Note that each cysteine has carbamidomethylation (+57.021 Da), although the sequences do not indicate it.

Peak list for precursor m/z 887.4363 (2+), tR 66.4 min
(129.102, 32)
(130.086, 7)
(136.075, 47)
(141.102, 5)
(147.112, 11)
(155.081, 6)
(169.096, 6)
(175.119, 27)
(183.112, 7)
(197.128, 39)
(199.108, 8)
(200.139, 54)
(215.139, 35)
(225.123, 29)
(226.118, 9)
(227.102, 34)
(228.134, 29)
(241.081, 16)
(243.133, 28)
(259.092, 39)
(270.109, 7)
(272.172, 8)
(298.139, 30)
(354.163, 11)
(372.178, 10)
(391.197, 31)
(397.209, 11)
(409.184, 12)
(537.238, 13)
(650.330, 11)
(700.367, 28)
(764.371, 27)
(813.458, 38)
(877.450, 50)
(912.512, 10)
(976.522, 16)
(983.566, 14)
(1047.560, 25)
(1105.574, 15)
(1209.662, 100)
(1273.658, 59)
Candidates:
1) ELEEPEAVLNIQSM[Oxidation]R	99%
Modifications: oxidation on M14
Theoretical neutral mass: 1772.8615 Da
Precursor mass error: -1.9 ppm
Intensity explained: 58%
Bonds covered: 11 of 14
Protein's organism: Phaeocystis antarctica
Neutral mass: 1772.858 Da
Interpreted peaks: 175.119 [y1] | 215.139 [a2] | 225.123 [b2-H2O] | 243.133 [b2] | 298.139 [int. PEA] | 354.163 [b3-H2O] | 372.178 [b3] | 397.209 [int. PEAV] | 409.184 [y3] | 537.238 [y4] | 650.330 [y5] | 700.367 [y6-CH4SO] | 764.371 [y6] | 813.458 [y7-CH4SO] | 877.450 [y7] | 976.522 [y8] | 983.566 [y9-CH4SO] | 1047.560 [y9] | 1209.662 [y11-CH4SO] | 1273.658 [y11]

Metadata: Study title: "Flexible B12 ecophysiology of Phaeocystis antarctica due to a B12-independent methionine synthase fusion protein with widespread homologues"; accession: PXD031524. Derived from Phaeocystis antarctica. Peptides were produced with trypsin as the protease. What were the spectra measured on? Q Exactive.